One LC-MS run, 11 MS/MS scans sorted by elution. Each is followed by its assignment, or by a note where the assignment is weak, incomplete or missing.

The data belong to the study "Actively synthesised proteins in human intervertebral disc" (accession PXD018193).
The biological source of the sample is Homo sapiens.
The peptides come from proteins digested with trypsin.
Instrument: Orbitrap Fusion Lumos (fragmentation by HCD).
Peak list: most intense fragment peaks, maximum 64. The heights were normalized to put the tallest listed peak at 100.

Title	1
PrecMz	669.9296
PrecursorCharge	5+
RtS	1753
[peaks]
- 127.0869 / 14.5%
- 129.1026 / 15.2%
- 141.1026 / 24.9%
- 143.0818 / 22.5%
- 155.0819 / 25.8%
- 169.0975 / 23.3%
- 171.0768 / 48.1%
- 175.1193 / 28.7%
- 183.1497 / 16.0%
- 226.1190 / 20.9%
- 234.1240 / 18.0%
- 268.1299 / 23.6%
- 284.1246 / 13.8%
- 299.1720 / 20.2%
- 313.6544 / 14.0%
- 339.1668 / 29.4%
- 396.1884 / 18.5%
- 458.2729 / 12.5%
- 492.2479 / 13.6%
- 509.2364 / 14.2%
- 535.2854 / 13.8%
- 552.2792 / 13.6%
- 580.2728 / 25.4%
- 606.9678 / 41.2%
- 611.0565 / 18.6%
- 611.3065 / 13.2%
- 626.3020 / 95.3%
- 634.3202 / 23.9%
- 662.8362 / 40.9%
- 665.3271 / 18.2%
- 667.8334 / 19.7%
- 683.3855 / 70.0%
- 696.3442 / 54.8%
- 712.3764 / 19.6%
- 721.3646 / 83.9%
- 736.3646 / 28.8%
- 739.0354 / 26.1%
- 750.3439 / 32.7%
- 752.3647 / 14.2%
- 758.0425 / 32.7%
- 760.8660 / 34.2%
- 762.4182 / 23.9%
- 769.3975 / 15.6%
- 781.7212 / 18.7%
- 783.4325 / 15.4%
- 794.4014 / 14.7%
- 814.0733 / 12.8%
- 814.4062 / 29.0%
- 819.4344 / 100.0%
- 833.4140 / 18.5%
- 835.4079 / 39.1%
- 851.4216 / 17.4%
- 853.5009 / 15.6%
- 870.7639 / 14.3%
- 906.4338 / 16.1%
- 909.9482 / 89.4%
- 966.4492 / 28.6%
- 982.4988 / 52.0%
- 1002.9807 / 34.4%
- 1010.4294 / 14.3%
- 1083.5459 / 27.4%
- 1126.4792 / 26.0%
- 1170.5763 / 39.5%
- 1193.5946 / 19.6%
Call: VGP[Oxidation]P[Oxidation]GPAGAP[Oxidation]GPAGPLGEP[Oxidation]GKEGP[Oxidation]PGLRGDP[Oxidation]GSHGR
Match probability: 35%
Other contenders: something else (confidence 65%)
Measured neutral mass: 3344.612 Da
Identified fragments:
175.1193	y1
626.3020	y6
313.6544	y6++
611.3065	y12++
667.8334	y13++
696.3442	y14++
760.8660	y15++
909.9482	y18++
606.9678	y18+++
1002.9807	y20++
739.0354	y22+++
758.0425	y23+++
781.7212	y24+++
814.0733	y25+++
870.7639	y27+++
665.3271	b8
736.3646	b9
906.4338	b11
129.1026	a2
226.1190	internal-GPA
268.1299	internal-P[Oxidation]GP
284.1246	internal-GP[Oxidation]P[Oxidation]
299.1720	internal-P[Oxidation]GK
339.1668	internal-P[Oxidation]GPA
396.1884	internal-P[Oxidation]GPAG
509.2364	internal-P[Oxidation]P[Oxidation]GPAG
814.4062	y25+++ isotope

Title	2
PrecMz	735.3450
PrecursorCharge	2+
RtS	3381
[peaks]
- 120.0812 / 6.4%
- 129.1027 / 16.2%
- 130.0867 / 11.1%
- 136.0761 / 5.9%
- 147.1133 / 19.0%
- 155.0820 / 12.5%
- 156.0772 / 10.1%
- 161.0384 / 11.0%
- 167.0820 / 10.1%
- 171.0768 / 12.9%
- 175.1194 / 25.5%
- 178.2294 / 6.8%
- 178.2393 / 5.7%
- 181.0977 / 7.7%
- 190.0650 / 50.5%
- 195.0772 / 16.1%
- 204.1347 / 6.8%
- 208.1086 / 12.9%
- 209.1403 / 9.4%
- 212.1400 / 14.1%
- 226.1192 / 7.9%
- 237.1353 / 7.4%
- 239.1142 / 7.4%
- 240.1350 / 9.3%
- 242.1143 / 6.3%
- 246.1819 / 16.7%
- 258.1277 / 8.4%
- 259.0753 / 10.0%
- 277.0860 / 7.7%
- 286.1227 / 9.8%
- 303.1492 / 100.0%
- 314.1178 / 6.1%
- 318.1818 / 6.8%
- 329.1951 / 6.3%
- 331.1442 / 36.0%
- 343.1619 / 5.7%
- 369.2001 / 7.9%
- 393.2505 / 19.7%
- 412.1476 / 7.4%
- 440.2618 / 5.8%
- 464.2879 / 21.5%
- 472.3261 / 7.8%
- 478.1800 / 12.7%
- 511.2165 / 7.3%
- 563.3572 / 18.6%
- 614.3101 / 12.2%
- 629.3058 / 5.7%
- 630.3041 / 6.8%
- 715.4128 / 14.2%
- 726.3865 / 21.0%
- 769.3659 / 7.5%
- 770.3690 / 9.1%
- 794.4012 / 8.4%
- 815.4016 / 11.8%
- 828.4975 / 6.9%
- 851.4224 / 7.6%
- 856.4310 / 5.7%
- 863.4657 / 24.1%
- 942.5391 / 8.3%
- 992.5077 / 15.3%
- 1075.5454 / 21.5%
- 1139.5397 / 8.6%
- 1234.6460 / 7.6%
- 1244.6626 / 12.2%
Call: [Carbamidomethyl]-C[Carbamidomethyl]LM[Oxidation]EGAGDVAFVK
Match probability: 65%
Other contenders: something else (confidence 35%)
Measured neutral mass: 1468.675 Da
Identified fragments:
147.1133	y1
246.1819	y2
393.2505	y3
464.2879	y4
563.3572	y5
863.4657	y9
992.5077	y10
1139.5397	y11
331.1442	b2
478.1800	b3
129.1027	y1-H2O
130.0867	y1-NH3
1075.5454	y11-CH4SO
190.0650	a1
303.1492	a2
259.0753	internal-M[Oxidation]E-H2O
277.0860	internal-M[Oxidation]E
318.1818	internal-VAF
343.1619	internal-AGDV
120.0812	F immonium

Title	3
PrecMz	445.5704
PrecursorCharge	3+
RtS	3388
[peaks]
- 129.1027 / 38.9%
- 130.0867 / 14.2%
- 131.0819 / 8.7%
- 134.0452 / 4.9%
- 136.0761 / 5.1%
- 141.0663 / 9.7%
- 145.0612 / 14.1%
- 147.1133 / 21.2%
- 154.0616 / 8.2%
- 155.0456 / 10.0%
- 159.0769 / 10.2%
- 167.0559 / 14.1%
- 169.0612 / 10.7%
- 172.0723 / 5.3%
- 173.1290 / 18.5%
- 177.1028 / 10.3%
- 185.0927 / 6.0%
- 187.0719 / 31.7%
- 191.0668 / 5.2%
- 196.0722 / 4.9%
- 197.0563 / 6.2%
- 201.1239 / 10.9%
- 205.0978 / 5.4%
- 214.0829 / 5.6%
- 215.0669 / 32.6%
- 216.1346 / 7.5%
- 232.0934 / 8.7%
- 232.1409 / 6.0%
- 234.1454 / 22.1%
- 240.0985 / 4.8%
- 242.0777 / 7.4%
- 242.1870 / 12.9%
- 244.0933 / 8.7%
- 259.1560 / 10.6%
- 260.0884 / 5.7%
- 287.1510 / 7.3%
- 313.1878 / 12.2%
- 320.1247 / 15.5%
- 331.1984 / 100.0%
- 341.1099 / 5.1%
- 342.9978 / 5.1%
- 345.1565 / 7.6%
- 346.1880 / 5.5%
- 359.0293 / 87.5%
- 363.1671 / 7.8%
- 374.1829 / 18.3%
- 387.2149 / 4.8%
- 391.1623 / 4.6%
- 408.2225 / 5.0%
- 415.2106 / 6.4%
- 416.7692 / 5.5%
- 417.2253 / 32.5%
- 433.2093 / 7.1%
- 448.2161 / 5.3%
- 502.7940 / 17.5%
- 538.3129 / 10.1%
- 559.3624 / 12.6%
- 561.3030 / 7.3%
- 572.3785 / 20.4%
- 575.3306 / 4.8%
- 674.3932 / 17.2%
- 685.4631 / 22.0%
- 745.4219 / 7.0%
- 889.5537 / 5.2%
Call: [Carbamidomethyl]-DSADGFLKIPSK
Match probability: 70%
Other contenders: something else (confidence 30%)
Measured neutral mass: 1333.689 Da
Identified fragments:
147.1133	y1
234.1454	y2
331.1984	y3
572.3785	y5
685.4631	y6
416.7692	y7++
889.5537	y8
502.7940	y9++
538.3129	y10++
260.0884	b2
129.1027	y1-H2O
130.0867	y1-NH3
216.1346	y2-H2O
313.1878	y3-H2O
242.0777	b2-H2O
145.0612	a1
232.0934	a2
244.0933	internal-ADG
320.1247	internal-DGF
391.1623	internal-ADGF
433.2093	internal-DGFL

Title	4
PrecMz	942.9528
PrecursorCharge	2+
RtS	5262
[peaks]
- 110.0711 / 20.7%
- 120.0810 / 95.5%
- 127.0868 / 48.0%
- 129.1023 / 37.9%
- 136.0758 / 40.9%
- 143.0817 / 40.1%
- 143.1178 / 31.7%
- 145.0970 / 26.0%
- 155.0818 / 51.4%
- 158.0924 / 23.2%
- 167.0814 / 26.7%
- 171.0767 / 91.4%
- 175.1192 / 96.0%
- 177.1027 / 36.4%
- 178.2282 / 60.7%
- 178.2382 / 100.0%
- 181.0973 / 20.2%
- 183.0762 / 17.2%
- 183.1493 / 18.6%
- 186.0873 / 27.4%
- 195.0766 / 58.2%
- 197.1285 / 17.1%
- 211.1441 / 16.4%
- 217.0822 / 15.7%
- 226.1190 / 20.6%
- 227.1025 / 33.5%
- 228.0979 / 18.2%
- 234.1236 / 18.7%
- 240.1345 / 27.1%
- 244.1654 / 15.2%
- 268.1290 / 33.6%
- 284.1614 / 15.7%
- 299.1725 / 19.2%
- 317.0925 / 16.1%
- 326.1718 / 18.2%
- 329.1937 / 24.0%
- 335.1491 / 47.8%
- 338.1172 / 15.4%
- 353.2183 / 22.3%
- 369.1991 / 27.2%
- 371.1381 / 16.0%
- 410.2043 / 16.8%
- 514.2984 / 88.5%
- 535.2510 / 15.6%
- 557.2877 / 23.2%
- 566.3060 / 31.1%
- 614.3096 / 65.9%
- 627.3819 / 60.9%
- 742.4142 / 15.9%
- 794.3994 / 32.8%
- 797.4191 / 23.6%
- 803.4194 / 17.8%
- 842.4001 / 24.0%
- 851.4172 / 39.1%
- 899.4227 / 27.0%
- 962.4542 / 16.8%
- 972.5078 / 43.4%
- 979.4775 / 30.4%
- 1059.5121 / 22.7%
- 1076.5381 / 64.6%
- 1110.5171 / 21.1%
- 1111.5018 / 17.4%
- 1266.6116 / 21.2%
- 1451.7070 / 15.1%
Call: [Carbamidomethyl]-AGGAQLGVM[Oxidation]QGPMGPMGPR
Match probability: 40%
Other contenders: something else (confidence 60%)
Measured neutral mass: 1883.891 Da
Identified fragments:
175.1192	y1
329.1937	y3
557.2877	y5
614.3096	y6
842.4001	y8
899.4227	y9
186.0873	b2
1110.5171	y11-CH4SO
1266.6116	y13-CH4SO
158.0924	a2

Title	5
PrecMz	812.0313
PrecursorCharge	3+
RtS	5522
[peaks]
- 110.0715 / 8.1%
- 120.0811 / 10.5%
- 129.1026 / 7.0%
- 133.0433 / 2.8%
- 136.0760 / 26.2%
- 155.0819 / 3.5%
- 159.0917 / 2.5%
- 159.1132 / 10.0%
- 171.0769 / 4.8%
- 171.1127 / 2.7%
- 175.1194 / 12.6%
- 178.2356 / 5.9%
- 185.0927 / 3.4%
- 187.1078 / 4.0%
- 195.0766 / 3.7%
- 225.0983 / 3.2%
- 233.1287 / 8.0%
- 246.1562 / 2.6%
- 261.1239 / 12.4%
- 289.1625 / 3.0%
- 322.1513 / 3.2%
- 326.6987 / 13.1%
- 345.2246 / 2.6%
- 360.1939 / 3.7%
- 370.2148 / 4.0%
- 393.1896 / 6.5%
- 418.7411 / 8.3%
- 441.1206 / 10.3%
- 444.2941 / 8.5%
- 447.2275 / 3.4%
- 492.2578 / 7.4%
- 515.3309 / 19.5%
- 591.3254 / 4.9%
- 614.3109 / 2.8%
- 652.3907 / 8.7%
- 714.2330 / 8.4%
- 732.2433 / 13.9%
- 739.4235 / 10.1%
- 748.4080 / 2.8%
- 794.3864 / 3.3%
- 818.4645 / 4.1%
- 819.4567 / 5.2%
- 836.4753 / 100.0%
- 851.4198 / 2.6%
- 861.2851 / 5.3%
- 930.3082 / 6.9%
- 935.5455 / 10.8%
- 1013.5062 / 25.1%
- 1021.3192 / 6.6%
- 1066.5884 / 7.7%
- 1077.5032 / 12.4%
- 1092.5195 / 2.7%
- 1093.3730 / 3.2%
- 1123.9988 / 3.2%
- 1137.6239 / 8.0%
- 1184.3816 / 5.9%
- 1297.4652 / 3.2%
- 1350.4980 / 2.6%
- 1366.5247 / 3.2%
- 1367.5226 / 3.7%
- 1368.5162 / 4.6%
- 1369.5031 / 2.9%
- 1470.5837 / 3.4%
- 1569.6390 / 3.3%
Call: SVDDYQEC[Carbamidomethyl]YLAMVPSHAVVAR + an aluminium ion in place of three protons (+23.958 Da) (site open)
Match probability: 90%
Organism: Bos taurus; Measured neutral mass: 2433.072 Da
Identified fragments:
175.1194	y1
246.1562	y2
345.2246	y3
444.2941	y4
515.3309	y5
652.3907	y6
326.6987	y6++
739.4235	y7
370.2148	y7++
836.4753	y8
418.7411	y8++
935.5455	y9
1066.5884	y10
1137.6239	y11
187.1078	b2
441.1206	b4
732.2433	b6
861.2851	b7
1021.3192	b8
1184.3816	b9
1297.4652	b10
818.4645	y8-H2O
819.4567	y8-NH3
714.2330	b6-H2O
1350.4980	b11-H2O
159.1132	a2
171.1127	internal-AV
185.0927	internal-PS
225.0983	internal-SH
322.1513	internal-PSH
393.1896	internal-PSHA
492.2578	internal-PSHAV
591.3254	internal-PSHAVV
110.0715	H immonium
133.0433	C(cam) immonium
136.0760	Y immonium

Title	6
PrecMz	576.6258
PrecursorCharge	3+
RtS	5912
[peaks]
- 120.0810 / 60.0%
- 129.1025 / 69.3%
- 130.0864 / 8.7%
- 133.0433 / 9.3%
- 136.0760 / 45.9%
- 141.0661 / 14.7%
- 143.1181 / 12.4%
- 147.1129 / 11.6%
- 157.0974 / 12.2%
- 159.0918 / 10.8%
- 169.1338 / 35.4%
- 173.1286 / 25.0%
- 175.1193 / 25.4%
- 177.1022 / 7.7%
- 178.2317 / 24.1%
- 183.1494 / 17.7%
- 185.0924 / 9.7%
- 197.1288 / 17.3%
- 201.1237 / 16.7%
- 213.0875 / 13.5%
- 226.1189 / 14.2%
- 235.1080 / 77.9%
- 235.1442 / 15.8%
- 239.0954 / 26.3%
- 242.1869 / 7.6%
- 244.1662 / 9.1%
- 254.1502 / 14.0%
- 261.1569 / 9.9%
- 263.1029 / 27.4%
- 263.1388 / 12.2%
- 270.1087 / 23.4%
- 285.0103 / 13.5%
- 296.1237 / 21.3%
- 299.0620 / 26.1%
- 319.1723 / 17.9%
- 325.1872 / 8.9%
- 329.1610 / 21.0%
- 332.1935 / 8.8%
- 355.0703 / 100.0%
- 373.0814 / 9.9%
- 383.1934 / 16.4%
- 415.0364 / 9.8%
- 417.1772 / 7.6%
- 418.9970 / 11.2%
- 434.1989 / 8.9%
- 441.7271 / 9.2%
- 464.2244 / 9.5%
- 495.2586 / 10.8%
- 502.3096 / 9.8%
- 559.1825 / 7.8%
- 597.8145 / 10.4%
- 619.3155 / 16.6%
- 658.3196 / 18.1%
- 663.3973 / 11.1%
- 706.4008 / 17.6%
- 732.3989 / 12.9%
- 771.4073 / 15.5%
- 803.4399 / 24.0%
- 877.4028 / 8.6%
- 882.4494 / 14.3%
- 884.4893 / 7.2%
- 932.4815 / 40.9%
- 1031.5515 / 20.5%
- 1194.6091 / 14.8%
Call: DFATVYVEAIK[Carbamidomethyl]DSGR
Match probability: 70%
Other contenders: something else (confidence 30%)
Measured neutral mass: 1726.856 Da
Identified fragments:
175.1193	y1
319.1723	y3
434.1989	y4
619.3155	y5
732.3989	y6
803.4399	y7
932.4815	y8
1031.5515	y9
1194.6091	y10
597.8145	y10++
263.1029	b2
417.1772	b4-H2O
235.1080	a2
120.0810	F immonium
136.0760	Y immonium

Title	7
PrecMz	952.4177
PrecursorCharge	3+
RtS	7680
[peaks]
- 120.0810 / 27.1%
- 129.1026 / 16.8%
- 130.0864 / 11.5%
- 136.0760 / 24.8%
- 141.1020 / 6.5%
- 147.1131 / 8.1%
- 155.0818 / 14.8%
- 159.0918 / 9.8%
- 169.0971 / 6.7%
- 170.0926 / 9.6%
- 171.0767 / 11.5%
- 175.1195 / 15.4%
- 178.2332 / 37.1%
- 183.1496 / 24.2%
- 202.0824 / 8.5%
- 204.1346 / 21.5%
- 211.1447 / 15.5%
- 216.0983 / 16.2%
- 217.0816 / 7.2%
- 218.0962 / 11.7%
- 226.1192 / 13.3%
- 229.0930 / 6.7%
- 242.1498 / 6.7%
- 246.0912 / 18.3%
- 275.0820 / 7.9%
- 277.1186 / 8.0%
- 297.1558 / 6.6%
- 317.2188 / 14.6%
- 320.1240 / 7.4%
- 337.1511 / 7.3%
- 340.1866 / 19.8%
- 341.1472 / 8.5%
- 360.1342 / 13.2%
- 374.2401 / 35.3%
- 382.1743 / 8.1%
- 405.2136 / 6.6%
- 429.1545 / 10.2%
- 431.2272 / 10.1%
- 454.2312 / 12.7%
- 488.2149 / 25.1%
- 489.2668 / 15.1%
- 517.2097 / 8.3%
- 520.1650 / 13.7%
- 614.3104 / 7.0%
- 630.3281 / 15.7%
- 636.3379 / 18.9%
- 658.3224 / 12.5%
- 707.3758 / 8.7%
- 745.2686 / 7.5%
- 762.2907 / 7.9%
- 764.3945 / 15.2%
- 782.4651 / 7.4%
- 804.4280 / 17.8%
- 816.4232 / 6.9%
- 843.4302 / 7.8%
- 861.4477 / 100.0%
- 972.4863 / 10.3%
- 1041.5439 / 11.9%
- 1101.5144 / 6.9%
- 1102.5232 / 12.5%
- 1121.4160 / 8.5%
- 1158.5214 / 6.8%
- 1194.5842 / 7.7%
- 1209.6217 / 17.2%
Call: NMNC[Carbamidomethyl]IEMGGNPLENSGFEPGAFD[Carbamidomethyl]GLK
Match probability: 65%
Other contenders: something else (confidence 35%)
Measured neutral mass: 2854.231 Da
Identified fragments:
147.1131	y1
317.2188	y3
489.2668	y4
636.3379	y5
707.3758	y6
764.3945	y7
861.4477	y8
431.2272	y8++
1194.5842	y11
246.0912	b2
360.1342	b3
520.1650	b4
762.2907	b6
1121.4160	b10
129.1026	y1-H2O
130.0864	y1-NH3
843.4302	y8-H2O
972.4863	y9-H2O
745.2686	b6-NH3
218.0962	a2
226.1192	internal-PGA
229.0930	internal-GGN
340.1866	internal-PLE
454.2312	internal-NPLE
517.2097	internal-NC[Carbamidomethyl]IE
120.0810	F immonium

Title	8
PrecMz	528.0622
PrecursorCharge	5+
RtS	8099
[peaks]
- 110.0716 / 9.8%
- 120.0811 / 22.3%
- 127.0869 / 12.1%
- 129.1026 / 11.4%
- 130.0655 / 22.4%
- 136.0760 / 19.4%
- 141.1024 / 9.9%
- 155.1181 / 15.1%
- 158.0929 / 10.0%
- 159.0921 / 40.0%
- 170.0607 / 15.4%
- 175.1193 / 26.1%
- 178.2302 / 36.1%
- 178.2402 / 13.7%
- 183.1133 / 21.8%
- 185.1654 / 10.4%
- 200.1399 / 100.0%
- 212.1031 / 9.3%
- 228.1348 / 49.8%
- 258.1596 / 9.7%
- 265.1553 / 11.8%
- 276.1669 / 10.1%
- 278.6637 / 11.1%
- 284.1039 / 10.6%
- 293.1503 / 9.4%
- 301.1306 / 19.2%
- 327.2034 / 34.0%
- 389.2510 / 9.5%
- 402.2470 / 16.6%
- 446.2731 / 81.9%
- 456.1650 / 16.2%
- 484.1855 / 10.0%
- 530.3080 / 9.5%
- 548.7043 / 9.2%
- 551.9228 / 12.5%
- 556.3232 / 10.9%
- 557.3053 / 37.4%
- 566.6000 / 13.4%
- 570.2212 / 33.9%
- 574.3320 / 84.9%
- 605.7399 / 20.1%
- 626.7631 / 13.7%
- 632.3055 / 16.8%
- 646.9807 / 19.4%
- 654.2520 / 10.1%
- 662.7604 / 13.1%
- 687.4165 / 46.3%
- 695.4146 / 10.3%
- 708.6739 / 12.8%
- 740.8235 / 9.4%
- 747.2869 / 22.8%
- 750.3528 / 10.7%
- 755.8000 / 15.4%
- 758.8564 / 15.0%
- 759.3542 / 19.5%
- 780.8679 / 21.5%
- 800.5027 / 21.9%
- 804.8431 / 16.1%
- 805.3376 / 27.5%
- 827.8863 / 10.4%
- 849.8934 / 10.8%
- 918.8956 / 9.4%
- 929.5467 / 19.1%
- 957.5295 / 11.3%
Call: NLVWNAGALHYSDEVEIIQGLTR, carrying a calcium ion in place of two protons (+37.947 Da) at an undetermined site
Match probability: 90%
Organism: Homo sapiens; Measured neutral mass: 2635.275 Da
Identified fragments:
175.1193	y1
276.1669	y2
389.2510	y3
446.2731	y4
574.3320	y5
687.4165	y6
800.5027	y7
929.5467	y8
780.8679	y13++
566.6000	y14+++
646.9807	y17+++
708.6739	y19+++
228.1348	b2
327.2034	b3
804.8431	b14++
918.8956	b16++
158.0929	y1-NH3
258.1596	y2-H2O
556.3232	y5-H2O
557.3053	y5-NH3
278.6637	y5-H2O++
200.1399	a2
301.1306	internal-WN
110.0716	H immonium
136.0760	Y immonium
159.0921	W immonium
805.3376	b14++ isotope

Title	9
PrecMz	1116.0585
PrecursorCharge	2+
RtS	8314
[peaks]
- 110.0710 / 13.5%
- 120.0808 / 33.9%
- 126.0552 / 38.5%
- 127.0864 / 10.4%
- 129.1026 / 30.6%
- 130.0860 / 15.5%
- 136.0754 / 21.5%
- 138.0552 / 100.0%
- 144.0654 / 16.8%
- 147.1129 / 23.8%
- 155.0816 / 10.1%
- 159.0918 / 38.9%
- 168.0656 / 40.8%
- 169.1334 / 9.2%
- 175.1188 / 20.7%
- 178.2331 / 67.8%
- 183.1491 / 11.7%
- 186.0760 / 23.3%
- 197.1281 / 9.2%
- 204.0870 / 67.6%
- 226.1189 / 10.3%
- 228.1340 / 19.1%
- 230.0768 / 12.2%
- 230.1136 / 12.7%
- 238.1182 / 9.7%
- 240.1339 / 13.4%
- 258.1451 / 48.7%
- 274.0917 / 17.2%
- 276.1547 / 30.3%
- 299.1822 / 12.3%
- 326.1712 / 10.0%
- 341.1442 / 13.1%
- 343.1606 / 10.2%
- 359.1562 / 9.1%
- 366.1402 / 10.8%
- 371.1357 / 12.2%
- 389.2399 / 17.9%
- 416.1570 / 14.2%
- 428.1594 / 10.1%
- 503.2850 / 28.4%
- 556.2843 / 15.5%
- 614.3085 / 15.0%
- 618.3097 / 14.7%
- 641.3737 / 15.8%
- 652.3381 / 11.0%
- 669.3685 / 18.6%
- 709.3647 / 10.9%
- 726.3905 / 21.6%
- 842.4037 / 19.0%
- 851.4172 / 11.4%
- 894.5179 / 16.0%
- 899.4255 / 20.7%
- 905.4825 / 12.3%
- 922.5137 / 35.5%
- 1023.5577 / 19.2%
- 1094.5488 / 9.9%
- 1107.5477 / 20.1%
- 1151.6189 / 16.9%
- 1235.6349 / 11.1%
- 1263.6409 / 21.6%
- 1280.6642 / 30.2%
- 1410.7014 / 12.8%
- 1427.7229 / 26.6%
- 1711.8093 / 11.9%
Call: [Carbamyl]-VREQLGPVTQEFWDNLEK
Match probability: 75%
Other contenders: something else (confidence 25%)
Measured neutral mass: 2230.102 Da
Identified fragments:
147.1129	y1
276.1547	y2
389.2399	y3
503.2850	y4
618.3097	y5
299.1822	b2
556.2843	b4
669.3685	b5
726.3905	b6
922.5137	b8
1023.5577	b9
1151.6189	b10
1280.6642	b11
1427.7229	b12
129.1026	y1-H2O
130.0860	y1-NH3
258.1451	y2-H2O
652.3381	b5-NH3
709.3647	b6-NH3
905.4825	b8-NH3
1263.6409	b11-NH3
1410.7014	b12-NH3
1711.8093	b14-NH3
641.3737	a5
894.5179	a8
1107.5477	parent-NH3++
127.0864	internal-GP-CO
155.0816	internal-GP
169.1334	internal-PV-CO
197.1281	internal-PV
228.1340	internal-NL
230.0768	internal-DN
230.1136	internal-TQ
341.1442	internal-TQE-H2O
343.1606	internal-DNL
359.1562	internal-TQE
416.1570	internal-WDN
120.0808	F immonium
159.0918	W immonium

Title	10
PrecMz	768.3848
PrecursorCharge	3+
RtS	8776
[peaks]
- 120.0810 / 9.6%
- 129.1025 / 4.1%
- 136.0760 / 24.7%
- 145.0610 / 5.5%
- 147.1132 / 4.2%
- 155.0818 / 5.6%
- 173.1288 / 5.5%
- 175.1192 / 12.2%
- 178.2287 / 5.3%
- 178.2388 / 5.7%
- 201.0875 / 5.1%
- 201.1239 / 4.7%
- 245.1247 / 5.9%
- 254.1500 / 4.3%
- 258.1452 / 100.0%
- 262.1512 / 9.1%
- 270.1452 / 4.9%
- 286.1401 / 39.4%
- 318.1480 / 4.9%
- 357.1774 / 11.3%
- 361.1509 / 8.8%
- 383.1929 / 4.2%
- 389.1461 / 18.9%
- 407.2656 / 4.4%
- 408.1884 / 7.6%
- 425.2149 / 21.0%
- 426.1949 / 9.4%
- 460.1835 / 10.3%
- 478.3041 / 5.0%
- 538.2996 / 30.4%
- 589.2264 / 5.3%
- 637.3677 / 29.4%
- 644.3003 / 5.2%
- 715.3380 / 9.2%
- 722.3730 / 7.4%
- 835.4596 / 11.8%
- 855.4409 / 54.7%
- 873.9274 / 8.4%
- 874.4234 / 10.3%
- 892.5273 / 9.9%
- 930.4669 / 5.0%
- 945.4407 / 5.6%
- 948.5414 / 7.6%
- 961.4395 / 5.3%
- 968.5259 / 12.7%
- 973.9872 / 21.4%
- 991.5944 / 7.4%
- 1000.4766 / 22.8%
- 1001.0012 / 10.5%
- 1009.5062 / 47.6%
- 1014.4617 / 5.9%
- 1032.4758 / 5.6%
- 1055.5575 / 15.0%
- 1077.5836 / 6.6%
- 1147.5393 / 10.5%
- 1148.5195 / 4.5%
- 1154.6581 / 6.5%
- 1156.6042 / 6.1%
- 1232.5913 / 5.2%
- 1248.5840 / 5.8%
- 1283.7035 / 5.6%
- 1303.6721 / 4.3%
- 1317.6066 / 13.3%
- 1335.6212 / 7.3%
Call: [Carbamyl]-DLASLGREDFTSLSMVLYSR
Match probability: 50%
Other contenders: something else (confidence 50%)
Measured neutral mass: 2302.133 Da
Identified fragments:
175.1192	y1
262.1512	y2
425.2149	y3
538.2996	y4
637.3677	y5
855.4409	y7
968.5259	y8
1055.5575	y9
1156.6042	y10
1303.6721	y11
1000.4766	b9
1147.5393	b10
1248.5840	b11
1335.6212	b12
245.1247	y2-NH3
408.1884	y3-NH3
1317.6066	b12-H2O
874.4234	b16-H2O++
258.1452	internal-SLG
318.1480	internal-SMV
120.0810	F immonium
136.0760	Y immonium

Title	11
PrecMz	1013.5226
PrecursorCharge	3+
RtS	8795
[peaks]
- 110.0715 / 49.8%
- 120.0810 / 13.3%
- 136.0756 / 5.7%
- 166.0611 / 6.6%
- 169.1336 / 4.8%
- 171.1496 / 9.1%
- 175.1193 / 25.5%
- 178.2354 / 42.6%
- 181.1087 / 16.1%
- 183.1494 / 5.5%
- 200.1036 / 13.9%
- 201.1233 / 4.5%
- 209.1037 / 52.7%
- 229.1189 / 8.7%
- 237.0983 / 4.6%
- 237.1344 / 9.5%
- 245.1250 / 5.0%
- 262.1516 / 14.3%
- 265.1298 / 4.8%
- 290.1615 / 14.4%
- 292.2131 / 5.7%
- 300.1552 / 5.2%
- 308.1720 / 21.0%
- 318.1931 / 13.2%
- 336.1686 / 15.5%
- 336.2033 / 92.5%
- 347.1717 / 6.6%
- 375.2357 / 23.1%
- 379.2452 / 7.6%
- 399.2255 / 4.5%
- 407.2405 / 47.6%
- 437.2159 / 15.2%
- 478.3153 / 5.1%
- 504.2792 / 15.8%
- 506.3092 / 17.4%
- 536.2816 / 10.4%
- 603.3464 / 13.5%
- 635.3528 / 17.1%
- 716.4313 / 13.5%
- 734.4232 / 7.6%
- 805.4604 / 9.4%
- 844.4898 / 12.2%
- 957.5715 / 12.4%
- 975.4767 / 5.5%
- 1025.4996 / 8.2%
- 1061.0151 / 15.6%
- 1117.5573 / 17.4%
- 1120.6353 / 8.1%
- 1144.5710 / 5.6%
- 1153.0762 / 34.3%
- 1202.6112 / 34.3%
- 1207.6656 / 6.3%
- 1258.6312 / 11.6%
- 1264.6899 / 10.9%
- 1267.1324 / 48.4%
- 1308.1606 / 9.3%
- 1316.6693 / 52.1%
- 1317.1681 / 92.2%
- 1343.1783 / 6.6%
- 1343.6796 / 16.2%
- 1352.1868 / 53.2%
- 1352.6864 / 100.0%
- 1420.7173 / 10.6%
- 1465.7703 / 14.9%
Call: VVHAVEVALATFNAESNGSYLQLVEISR and a sodium ion in place of a proton (+21.982 Da), position not fixed by the fragments
Match probability: 90%
Organism: Bos taurus; Measured neutral mass: 3037.546 Da
Identified fragments:
175.1193	y1
262.1516	y2
375.2357	y3
504.2792	y4
603.3464	y5
716.4313	y6
844.4898	y7
957.5715	y8
1120.6353	y9
1207.6656	y10
1264.6899	y11
1465.7703	y13
1025.4996	y18++
1061.0151	y19++
1117.5573	y20++
1153.0762	y21++
1202.6112	y22++
1267.1324	y23++
1316.6693	y24++
1352.1868	y25++
1420.7173	y26++
336.2033	b3
407.2405	b4
506.3092	b5
635.3528	b6
734.4232	b7
805.4604	b8
245.1250	y2-NH3
1144.5710	y21-NH3++
1308.1606	y24-NH3++
1343.1783	y25-H2O++
1343.6796	y25-NH3++
318.1931	b3-H2O
171.1496	a2
379.2452	a4
478.3153	a5
181.1087	internal-HA-CO
201.1233	internal-IS
209.1037	internal-HA
229.1189	internal-VE
237.1344	internal-VH
300.1552	internal-AVE
308.1720	internal-VHA
399.2255	internal-AVEV
437.2159	internal-HAVE
110.0715	H immonium
120.0810	F immonium
136.0756	Y immonium
1317.1681	y24++ isotope
1352.6864	y25++ isotope